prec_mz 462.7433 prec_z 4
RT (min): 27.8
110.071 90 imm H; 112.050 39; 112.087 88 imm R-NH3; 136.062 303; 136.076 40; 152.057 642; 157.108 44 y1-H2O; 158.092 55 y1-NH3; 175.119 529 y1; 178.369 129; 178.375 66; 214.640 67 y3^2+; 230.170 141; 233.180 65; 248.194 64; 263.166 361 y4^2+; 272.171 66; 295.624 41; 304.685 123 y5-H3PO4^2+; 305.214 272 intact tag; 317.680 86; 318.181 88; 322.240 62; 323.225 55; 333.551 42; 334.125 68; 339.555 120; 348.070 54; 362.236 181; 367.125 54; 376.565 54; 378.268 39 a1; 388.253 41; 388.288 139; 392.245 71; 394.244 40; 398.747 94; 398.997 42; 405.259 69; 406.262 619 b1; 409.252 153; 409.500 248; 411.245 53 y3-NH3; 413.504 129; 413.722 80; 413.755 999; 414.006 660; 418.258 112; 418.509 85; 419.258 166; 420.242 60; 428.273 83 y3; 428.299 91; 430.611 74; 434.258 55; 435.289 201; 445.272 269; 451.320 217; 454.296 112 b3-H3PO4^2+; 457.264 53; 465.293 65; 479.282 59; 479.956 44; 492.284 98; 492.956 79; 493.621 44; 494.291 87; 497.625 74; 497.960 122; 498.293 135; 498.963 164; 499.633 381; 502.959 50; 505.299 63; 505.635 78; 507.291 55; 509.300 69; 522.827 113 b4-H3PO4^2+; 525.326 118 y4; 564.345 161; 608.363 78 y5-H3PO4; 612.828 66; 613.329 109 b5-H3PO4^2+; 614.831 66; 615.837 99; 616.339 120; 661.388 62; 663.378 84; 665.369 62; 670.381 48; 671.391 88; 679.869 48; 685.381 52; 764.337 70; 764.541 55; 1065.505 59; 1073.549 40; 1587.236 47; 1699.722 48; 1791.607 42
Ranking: {"[TMTpro]-TK[TMTpro]S[Phospho]HT[Phospho]PPRR": "likely", "[TMTpro]-T[Phospho]K[TMTpro]SHT[Phospho]PPRR": "unlikely"}
The peaks do not settle the modification site.
Species: Mus musculus
Precursor neutral mass: 1846.944 Da

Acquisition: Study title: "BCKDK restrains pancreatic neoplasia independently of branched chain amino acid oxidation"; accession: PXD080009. Sample organism: Mus musculus. Experimental condition: material: pancreas tissue; extract: phosphopeptide enrichment (Fe-NTA). Protease for the digest: trypsin. Instrument: Orbitrap Fusion Lumos, HCD.